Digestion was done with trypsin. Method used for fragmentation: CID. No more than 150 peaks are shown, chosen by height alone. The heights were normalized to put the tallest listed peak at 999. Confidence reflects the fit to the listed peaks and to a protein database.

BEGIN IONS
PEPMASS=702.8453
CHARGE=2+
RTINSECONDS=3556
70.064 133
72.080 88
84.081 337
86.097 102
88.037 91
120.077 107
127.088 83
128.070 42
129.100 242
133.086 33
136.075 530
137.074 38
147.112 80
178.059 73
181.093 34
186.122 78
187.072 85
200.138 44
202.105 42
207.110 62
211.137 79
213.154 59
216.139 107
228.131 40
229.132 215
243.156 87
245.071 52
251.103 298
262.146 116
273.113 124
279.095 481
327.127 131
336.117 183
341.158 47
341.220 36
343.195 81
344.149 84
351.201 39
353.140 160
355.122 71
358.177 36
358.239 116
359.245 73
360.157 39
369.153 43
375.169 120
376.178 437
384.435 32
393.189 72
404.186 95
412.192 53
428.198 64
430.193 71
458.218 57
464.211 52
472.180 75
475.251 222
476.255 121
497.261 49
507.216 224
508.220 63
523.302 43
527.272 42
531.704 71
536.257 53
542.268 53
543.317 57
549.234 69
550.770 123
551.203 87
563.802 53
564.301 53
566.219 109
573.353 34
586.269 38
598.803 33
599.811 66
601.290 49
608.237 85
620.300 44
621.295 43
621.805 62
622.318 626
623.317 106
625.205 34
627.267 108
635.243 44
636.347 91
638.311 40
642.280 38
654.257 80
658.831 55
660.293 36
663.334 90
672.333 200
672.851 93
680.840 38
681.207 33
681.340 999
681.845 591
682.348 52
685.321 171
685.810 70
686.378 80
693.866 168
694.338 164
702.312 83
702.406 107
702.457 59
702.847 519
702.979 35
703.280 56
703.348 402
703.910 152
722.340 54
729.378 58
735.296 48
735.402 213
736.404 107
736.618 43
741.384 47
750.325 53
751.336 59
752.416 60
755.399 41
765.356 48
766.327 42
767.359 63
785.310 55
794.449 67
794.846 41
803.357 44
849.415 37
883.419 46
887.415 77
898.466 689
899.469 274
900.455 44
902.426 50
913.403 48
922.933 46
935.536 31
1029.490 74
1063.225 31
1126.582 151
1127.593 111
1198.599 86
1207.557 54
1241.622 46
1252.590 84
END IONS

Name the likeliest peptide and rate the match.
YDGK(+43.01)YLFVNDK - 0.90

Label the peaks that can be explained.
imm(V) 72.080; imm(K-NH3) 84.081; imm(L/I) 86.097; imm(D) 88.037; imm(F) 120.077; y1-H2O 129.100; imm(Y) 136.075; y1 147.112; a2 251.103; b2 279.095; b5-NH3++ 327.127; b3 336.117; y3-H2O 358.177; y3 376.178; y4-NH3 458.218; y4 475.251; y4 iso1 476.255; b4 507.216; b4 iso1 508.220; y9++ 563.802; y9++ iso1 564.301; y5 622.318; y5 iso1 623.317; parent-NH3++ 694.338; y6 735.402; y6 iso1 736.404; b6-H2O 765.356; b6-NH3 766.327; y7 898.466; y7 iso1 899.469; b7-NH3 913.403; b8 1029.490; y9 1126.582; y9 iso1 1127.593; y10 1241.622

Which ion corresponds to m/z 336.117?
The signal at m/z 336.117 is annotated b3: the first 3 residues (YDG), charge 1+.